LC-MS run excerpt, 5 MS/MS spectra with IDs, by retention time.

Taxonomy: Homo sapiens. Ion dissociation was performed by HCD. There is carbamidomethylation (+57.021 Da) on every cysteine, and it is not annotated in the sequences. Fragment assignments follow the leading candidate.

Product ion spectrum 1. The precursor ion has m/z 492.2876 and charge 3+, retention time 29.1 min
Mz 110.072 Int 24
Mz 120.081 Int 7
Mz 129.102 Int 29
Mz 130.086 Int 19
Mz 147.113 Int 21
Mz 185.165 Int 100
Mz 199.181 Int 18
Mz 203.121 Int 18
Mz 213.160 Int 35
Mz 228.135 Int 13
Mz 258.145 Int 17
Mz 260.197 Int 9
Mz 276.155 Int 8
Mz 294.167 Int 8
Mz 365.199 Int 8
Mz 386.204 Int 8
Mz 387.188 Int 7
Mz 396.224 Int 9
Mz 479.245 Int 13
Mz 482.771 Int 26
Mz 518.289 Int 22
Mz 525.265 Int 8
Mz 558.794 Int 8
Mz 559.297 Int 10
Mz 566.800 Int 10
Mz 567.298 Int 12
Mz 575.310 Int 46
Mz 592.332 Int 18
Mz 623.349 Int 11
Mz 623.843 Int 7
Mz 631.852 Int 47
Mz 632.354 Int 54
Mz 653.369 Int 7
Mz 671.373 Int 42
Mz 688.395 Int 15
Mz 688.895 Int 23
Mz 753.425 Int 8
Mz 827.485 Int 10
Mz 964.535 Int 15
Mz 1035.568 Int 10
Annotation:
immonium H: 110.072
y1-H2O: 129.102
y1-NH3: 130.086
y1: 147.113
a2: 185.165
b2: 213.160
internal-IN: 228.135
y2-H2O: 258.145
y2: 276.155
internal-HR: 294.167
y3-H2O: 386.204
y3-NH3: 387.188
internal-PGLQ: 396.224
internal-NAHR: 479.245
y8^2: 482.771
y9^2: 518.289
internal-PGLQE: 525.265
y10-NH3^2: 566.800
y10-NH3^2 isotope: 567.298
y10^2: 575.310
y11^2: 631.852
y11^2 isotope: 632.354
y6: 671.373
y12^2: 688.395
y12^2 isotope: 688.895
y8: 964.535
y9: 1035.568
Top candidate: VLINAHRPGLQEK (high, 99%)
Bonds covered: 8 of 12; Protein: Nuclear receptor ROR-gamma (RORC, P51449); Neutral mass: 1473.841 Da; Stretches of unproven order: H6-R7, P8-Q11

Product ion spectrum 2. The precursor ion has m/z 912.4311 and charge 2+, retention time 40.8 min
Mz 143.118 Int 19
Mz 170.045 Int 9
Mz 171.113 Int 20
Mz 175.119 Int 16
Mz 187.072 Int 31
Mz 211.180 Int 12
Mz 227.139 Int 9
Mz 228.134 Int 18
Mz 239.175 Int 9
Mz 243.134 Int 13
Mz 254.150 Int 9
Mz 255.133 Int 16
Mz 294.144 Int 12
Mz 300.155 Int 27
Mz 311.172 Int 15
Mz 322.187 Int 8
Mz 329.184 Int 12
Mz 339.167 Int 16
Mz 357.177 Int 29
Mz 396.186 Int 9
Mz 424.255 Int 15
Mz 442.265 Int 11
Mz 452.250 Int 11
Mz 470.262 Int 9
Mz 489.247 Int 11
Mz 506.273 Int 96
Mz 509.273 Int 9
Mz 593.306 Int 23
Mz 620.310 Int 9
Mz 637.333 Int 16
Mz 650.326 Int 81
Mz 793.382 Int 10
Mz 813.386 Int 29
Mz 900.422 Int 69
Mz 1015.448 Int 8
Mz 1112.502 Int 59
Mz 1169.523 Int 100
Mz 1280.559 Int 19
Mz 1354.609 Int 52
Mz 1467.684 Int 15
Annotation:
a2: 143.118
b2: 171.113
y1: 175.119
internal-GE: 187.072
b3: 228.134
internal-EL: 243.134
internal-LGE: 300.155
y2: 322.187
a4: 329.184
b4-H2O: 339.167
b4: 357.177
a5: 442.265
b5-H2O: 452.250
b5: 470.262
y4-NH3: 489.247
y4: 506.273
b6-H2O: 509.273
y5: 593.306
b7-H2O: 637.333
y6: 650.326
y7: 813.386
y8: 900.422
y9: 1015.448
y10: 1112.502
y11: 1169.523
y12-NH3: 1280.559
y13: 1354.609
y14: 1467.684
Top candidate: GLGELGQGPDSYGSPSFR (high, 99%)
Bonds covered: 14 of 17; Protein: Nuclear receptor ROR-gamma (RORC, P51449); Neutral mass: 1822.848 Da; Stretches of unproven order: G1-L2, G6-Q7, P15-S16

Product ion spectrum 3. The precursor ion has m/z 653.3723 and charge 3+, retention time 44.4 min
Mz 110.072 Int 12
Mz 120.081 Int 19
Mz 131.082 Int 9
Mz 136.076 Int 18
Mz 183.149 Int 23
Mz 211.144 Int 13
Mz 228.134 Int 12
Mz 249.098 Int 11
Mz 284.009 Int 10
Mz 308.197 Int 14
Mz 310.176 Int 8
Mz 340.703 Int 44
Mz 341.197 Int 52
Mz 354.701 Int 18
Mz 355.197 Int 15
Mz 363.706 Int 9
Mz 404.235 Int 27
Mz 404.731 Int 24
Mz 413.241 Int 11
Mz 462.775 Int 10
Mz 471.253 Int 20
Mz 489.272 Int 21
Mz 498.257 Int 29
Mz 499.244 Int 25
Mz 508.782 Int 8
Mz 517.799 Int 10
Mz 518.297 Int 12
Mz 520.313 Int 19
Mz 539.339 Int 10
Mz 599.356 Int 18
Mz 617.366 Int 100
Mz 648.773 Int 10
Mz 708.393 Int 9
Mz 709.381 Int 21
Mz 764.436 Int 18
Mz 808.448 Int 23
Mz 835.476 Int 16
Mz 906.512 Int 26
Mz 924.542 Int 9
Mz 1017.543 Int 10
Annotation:
immonium H: 110.072
immonium F: 120.081
immonium Y: 136.076
internal-PI-CO: 183.149
internal-PI: 211.144
internal-VQ: 228.134
b2-NH3: 249.098
internal-PPL: 308.197
y2: 310.176
b6-H2O^2: 354.701
b6-NH3^2: 355.197
b6^2: 363.706
b7-H2O^2: 404.235
b7-NH3^2: 404.731
b7^2: 413.241
b8^2: 462.775
b4-H2O: 498.257
b4-NH3: 499.244
b9-H2O^2: 517.799
b9-NH3^2: 518.297
y4: 520.313
y5: 617.366
b6-H2O: 708.393
b6-NH3: 709.381
y6: 764.436
b7-NH3: 808.448
y7: 835.476
y8: 906.512
b8: 924.542
y9-NH3: 1017.543
Top candidate: QHLHPIVVQAAFPPLYK (high, 99%)
Bonds covered: 9 of 16; Protein: Nuclear receptor ROR-gamma (RORC, P51449); Neutral mass: 1957.095 Da; Stretches of unproven order: Q1-I6, P14-L15, Y16-K17

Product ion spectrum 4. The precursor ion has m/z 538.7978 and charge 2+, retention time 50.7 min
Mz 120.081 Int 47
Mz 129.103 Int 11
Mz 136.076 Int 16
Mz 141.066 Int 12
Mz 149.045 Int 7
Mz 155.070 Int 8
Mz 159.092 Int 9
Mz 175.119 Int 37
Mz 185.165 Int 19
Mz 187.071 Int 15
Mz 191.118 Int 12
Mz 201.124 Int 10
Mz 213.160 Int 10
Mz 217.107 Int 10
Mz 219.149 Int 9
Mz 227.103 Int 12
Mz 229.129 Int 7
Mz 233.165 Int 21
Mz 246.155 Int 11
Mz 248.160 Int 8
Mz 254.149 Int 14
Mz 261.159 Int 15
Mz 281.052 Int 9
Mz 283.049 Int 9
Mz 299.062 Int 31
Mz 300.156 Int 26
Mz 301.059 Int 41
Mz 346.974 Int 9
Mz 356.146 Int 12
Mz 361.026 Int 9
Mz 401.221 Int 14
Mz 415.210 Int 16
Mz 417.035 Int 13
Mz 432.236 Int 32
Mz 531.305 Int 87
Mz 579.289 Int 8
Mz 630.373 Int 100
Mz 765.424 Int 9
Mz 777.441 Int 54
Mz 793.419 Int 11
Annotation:
immonium F: 120.081
immonium W: 159.092
y1: 175.119
b2: 187.071
y2-NH3: 229.129
internal-LF-CO: 233.165
y2: 246.155
internal-LF: 261.159
b3: 300.156
y3-NH3: 415.210
y3: 432.236
y4: 531.305
y5: 630.373
y6: 777.441
Top candidate: ADLFVVWAR (high, 99%)
Bonds covered: 7 of 8; Protein: Glutaryl-CoA dehydrogenase, mitochondrial (GCDH, Q92947); Neutral mass: 1075.581 Da; Stretches of unproven order: A1-D2

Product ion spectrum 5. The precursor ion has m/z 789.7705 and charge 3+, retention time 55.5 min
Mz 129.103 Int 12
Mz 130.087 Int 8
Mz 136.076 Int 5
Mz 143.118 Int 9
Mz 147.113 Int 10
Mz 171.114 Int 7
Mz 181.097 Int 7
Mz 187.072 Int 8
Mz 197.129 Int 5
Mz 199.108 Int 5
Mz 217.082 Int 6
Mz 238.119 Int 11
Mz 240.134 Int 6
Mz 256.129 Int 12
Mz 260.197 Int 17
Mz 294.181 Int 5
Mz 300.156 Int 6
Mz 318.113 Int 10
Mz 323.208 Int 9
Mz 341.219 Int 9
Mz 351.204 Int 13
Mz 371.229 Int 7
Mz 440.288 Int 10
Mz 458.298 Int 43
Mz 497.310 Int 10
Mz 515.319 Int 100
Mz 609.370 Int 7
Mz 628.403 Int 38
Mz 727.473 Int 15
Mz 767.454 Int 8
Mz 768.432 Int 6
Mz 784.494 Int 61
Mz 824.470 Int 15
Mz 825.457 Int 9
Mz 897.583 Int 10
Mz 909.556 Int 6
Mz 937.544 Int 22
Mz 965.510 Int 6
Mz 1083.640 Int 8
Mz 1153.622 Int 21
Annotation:
y1-H2O: 129.103
y1-NH3: 130.087
internal-LG-CO: 143.118
y1: 147.113
internal-LG: 171.114
internal-PT-H2O: 181.097
internal-GE: 187.072
internal-PT: 199.108
internal-SE: 217.082
internal-GPT-H2O: 238.119
internal-GPT: 256.129
y2: 260.197
internal-GEL: 300.156
internal-EMG: 318.113
y4-H2O: 440.288
y4: 458.298
y5-H2O: 497.310
y5: 515.319
y6: 628.403
y7: 727.473
y8: 784.494
y9: 897.583
y11: 1083.640
Top candidate: (+42.01)-VFHREIISEMGELGVLGPTIK (fairly high, 90%)
Bonds covered: 9 of 20; Protein: Glutaryl-CoA dehydrogenase, mitochondrial (GCDH, Q92947); Neutral mass: 2366.290 Da; Stretches of unproven order: V1-M10, G11-E12, P18-T19